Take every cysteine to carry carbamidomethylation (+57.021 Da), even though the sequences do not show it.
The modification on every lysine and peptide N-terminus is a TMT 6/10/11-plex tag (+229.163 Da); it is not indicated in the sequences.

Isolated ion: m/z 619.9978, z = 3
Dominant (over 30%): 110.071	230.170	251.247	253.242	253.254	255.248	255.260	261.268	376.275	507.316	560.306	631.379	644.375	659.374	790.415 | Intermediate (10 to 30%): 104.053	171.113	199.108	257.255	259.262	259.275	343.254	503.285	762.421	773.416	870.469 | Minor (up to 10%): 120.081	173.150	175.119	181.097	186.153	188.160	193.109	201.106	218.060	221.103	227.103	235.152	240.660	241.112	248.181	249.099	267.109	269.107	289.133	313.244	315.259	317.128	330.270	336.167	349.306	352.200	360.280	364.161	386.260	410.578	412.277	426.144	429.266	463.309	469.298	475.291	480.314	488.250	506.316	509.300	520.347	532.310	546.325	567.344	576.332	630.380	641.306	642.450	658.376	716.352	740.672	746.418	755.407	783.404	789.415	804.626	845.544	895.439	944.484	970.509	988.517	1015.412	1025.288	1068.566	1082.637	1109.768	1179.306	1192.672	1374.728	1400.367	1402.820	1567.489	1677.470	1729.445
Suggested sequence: LCGVMPTPEHMK [0.99]
Mods: only the fixed ones; Molecular formula: C75[13C]8H138N18[15N]2O21S3; Calculated monoisotopic mass: 1856.9717 Da; Mass error: -0.0 ppm; Intensity explained: 60%; Backbone bonds with an ion: 10 of 11; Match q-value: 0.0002; Protein's organism: Mytilus galloprovincialis; Neutral mass: 1856.972 Da
Labelled peaks: y1+ (376.275) | y2+ (507.316) | y3+ (644.375) | y4+ (773.416) | y5+ (870.469) | y7+ (1068.566) | b1+ (343.254) | b2+ (503.285) | b3+ (560.306) | b4+ (659.374) | b5+ (790.415) | b7+ (988.517) | y4-H2O+ (755.407) | b7-H2O+ (970.509) | a1+ (315.259) | a2+ (475.291) | a3+ (532.310) | a4+ (631.379) | a5+ (762.421) | PT-CO internal (171.113) | PT-H2O internal (181.097) | PT internal (199.108) | CG internal (218.060) | PE internal (227.103) | HM-CO internal (241.112) | EH-H2O internal (249.099) | EH internal (267.109) | HM internal (269.107) | CGV internal (317.128) | PEH internal (364.161) | immonium M (104.053) | immonium H (110.071) | tag ion (230.170)

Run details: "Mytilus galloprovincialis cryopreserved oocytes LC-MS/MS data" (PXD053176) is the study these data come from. Source organism: Mytilus galloprovincialis. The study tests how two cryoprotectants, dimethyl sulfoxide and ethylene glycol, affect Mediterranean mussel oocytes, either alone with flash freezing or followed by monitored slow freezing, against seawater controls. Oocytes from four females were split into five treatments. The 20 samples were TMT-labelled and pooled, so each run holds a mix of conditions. Experimental condition: material: oocytes; multiplexed conditions: seawater control, DMSO 1.5 M, ethylene glycol 1.5 M, each cryoprotectant with flash freezing or monitored slow freezing; fraction: 6. The digestion used trypsin. MS/MS acquired on LTQ Orbitrap Elite.